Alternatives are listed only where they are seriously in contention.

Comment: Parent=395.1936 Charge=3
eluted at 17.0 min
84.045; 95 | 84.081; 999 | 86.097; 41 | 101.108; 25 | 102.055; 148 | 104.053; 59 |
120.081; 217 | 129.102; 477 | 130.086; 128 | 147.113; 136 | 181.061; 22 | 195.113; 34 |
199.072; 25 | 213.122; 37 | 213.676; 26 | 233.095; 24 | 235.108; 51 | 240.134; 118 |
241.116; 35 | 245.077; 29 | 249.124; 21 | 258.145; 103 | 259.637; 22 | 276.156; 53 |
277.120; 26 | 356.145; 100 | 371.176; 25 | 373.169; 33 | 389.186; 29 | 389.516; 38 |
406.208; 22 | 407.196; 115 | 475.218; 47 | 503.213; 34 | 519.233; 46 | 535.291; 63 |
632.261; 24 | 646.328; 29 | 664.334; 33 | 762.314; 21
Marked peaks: y1 +K = 147.113, y2 +E = 276.156, y3 +M = 407.196, y4 +K = 535.291, y5 +E = 664.334, y6 2+ +F = 406.208, b2 +KE = 258.145, b3 +D = 373.169, b8 2+ = 519.233, y1-H2O = 129.102, y1-NH3 = 130.086, y3-H2O = 389.186, y4-NH3 2+ = 259.637, y5-H2O = 646.328, b2-H2O = 240.134, b2-NH3 = 241.116, b3-NH3 = 356.145, b4-NH3 = 503.213, b5-NH3 = 632.261, a1 = 101.108, prec-NH3 3+ = 389.516, internal ED = 245.077, internal FE-CO = 249.124, internal FE = 277.120, imm. E-H2O = 84.045, imm. K-NH3 = 84.081, imm. E = 102.055, imm. M = 104.053, imm. F = 120.081
Leading candidate: KEDFEKMEK - 99%
PTMs: none
Calculated monoisotopic mass: 1182.5591 Da
Backbone bonds with an ion: 7 of 8
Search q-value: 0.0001

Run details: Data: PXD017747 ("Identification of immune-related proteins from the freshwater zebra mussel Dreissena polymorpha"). The sample originates from Dreissena polymorpha. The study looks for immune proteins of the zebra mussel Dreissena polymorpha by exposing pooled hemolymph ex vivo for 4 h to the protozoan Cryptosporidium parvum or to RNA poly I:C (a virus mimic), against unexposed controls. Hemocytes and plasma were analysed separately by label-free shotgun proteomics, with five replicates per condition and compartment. Enzyme used for proteolysis: trypsin. The instrument was Q Exactive HF.